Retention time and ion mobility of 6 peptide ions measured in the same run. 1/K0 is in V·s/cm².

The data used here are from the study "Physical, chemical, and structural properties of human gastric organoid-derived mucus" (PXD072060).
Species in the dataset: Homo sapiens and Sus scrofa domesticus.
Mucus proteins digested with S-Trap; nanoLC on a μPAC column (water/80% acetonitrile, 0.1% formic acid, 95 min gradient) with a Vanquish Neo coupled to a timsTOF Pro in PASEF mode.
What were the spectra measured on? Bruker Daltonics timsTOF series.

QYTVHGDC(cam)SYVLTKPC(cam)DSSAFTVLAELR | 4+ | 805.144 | 59.5 min | 0.854
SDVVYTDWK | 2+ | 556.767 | 27.0 min | 0.832
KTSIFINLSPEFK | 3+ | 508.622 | 48.8 min | 0.775
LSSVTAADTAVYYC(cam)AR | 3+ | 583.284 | 33.4 min | 0.823
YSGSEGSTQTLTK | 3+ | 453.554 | 12.5 min | 0.747
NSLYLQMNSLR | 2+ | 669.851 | 38.5 min | 0.920